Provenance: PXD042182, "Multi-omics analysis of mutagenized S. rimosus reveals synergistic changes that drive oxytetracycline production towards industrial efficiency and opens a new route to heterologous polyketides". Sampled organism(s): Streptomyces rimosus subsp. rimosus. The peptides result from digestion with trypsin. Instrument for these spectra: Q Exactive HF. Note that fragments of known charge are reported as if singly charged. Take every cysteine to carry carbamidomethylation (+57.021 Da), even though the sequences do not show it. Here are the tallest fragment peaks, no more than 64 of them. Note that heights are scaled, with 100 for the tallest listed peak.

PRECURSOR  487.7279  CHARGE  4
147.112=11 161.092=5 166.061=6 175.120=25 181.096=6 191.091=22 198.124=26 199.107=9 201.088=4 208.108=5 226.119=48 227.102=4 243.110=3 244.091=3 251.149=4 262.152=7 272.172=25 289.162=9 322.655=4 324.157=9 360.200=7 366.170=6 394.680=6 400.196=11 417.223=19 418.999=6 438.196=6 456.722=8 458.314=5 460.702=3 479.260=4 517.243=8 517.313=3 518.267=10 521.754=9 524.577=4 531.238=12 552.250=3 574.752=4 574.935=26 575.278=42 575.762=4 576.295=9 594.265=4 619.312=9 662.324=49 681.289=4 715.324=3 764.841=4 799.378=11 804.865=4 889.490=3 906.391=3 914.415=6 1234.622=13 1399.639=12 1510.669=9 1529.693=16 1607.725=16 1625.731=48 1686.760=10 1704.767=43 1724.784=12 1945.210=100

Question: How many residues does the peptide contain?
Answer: 19 residues long.

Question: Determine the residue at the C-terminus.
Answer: Arginine, symbol R.

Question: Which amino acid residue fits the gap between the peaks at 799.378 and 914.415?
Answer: The interval measures 115.037 and matches aspartate (D), residue mass 115.027.

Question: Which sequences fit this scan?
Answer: PQPPENQDKDHSGTGAGGR - secure

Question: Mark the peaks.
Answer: y1+ 175.120, y3+ 289.162, y4+ 360.200, y5+ 417.223, y6+ 518.267, y8+ 662.324, y9+ 799.378, y9++ 400.196, y10+ 914.415, y11++ 521.754, y14+ 1399.639, y15++ 764.841, y16+ 1625.731, y17+++ 574.935, b2+ 226.119, b8+ 906.391, y8-H2O++ 322.655, y15-H2O+ 1510.669, y16-H2O+ 1607.725, y16-NH3++ 804.865, y17-H2O+ 1704.767, b2-H2O+ 208.108, a2+ 198.124, PE-CO internal 199.107, PE internal 227.102, NQ internal 243.110, PPE internal 324.157, PPENQD internal 681.289

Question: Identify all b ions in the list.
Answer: b2 and b8.